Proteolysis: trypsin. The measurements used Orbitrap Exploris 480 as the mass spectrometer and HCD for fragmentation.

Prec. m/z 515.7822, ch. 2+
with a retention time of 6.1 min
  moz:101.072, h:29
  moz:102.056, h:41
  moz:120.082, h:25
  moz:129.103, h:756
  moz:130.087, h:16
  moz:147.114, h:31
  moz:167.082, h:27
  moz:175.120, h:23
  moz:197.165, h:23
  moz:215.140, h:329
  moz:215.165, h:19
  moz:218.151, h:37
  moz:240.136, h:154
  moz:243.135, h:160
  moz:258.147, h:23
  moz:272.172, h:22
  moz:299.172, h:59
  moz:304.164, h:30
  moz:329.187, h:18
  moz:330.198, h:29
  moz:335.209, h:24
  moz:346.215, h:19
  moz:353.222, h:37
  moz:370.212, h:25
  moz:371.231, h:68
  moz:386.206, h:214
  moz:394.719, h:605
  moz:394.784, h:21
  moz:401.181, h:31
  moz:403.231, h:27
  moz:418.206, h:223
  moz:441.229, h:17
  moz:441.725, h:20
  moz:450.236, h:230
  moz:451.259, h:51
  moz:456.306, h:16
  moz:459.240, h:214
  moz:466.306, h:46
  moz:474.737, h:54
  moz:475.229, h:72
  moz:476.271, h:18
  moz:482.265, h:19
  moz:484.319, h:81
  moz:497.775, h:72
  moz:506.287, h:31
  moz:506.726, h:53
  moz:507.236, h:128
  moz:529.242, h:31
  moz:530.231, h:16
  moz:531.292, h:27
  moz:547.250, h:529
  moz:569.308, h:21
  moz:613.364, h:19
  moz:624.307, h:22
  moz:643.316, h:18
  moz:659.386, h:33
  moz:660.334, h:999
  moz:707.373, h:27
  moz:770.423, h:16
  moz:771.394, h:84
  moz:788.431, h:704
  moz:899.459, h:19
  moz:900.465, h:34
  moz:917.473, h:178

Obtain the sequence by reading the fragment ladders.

Neutral mass 1029.550 Da (precursor m/z 515.7822, 2+).

The y series is read from the C-terminus and starts from water plus a proton (19.018):
y2 304.164: +285.146 = a gap that could be E + R, or V + W
y3 418.206: +114.042 = N
y4 547.250: +129.044 = E
y5 660.334: +113.084 = L/I
y6 788.431: +128.097 = K
y7 917.473: +129.042 = E
From the end of the y ladder to the whole peptide (MH+): 113.08 = L/I

b ions: N-terminus first, starting mass one proton (1.007):
b2 243.135: +242.128 = a gap that could be E + L/I, or K + N
b3 371.231: +128.096 = K
b4 484.319: +113.088 = L/I
b5 613.364: +129.045 = E
From: last b ion; to: whole peptide (MH+ - H2O); difference: 399.18 = unidentified residues

These singly charged ions give only part of the sequence: LEKLEN[gap 285.146]. L = Leu or Ile.

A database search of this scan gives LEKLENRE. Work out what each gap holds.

- RE: calculated 285.144, observed 285.146
The peptide's calculated mass is 1029.545 Da.

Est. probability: 0.99
Explained peaks: 102.056: E immonium, 215.140: a(2), 240.136: int EK-H2O, 243.135: b(2), 258.147: int EK, 304.164: y(2), 353.222: b(3)-H2O, 371.231: b(3), 386.206: y(6)-NH3^2, 394.719: y(6)^2, 401.181: y(3)-NH3, 418.206: y(3), 450.236: y(7)-H2O^2, 459.240: y(7)^2, 466.306: b(4)-H2O, 484.319: b(4), 529.242: y(4)-H2O, 547.250: y(4), 613.364: b(5), 660.334: y(5), 770.423: y(6)-H2O, 788.431: y(6), 899.459: y(7)-H2O, 917.473: y(7)